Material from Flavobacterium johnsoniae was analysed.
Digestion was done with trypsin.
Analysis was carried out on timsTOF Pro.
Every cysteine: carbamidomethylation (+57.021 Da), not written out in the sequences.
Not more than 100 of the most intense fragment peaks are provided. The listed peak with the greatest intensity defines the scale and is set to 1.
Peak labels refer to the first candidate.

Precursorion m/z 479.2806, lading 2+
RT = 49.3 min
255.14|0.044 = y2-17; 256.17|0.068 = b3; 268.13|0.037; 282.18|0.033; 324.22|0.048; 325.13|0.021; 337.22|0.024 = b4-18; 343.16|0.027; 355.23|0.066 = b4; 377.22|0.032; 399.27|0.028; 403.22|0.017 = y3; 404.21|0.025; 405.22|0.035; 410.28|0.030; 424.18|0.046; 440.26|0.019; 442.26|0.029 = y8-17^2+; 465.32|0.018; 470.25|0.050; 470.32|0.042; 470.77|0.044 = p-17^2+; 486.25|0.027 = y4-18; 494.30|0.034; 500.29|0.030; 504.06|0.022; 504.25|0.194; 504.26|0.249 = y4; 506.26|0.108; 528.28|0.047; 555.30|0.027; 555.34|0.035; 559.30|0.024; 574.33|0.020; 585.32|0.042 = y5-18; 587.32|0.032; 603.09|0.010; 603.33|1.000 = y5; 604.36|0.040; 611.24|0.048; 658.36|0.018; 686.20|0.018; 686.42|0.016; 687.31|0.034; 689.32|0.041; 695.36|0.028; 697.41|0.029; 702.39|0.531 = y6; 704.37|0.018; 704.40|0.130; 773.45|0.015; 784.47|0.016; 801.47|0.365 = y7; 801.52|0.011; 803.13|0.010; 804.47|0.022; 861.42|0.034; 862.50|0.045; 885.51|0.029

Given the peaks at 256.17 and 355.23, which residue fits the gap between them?
That is a gap of 99.06, so it matches valine (V) (residue mass 99.07).

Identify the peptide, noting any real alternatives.
GVVVVTMPR, probability 99%

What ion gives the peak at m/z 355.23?
m/z 355.23 is due to b4, that is, the first 4 residues (GVVV), charge 1+.

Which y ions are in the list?
y3, y4, y5, y6 and y7.